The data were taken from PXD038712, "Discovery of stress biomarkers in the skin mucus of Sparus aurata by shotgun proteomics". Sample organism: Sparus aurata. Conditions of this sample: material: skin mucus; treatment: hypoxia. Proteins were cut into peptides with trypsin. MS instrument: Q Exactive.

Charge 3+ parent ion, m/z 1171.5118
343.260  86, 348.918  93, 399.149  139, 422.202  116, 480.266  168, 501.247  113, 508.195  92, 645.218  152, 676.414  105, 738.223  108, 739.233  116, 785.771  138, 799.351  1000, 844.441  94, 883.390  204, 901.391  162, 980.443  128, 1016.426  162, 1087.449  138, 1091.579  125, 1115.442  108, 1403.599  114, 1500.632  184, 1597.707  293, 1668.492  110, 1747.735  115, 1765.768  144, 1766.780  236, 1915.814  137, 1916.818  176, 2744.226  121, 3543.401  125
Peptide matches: {"[Gln->pyro-Glu]-QETGMDYKPGMSPPSSAPAPPSTQADSSSC[Carbamidomethyl]PHAR": "probable"}
PTMs: cyclisation to pyroglutamate on the N-terminus and carbamidomethylation on C30
Formula: C145H222N42O54S3
Precursor mass error: +1.6 ppm
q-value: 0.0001
Taxon: Sparus aurata
Measured neutral mass: 3511.514 Da
What each peak is:
399.149 b4
480.266 y4
645.218 b6
799.351 y15++
883.390 y17++
901.391 y8
1016.426 y9
1087.449 y10
1403.599 y13
1500.632 y14
1597.707 y15
1747.735 b17
1765.768 y17
1766.780 y17 13C
1915.814 b19
1916.818 b19 13C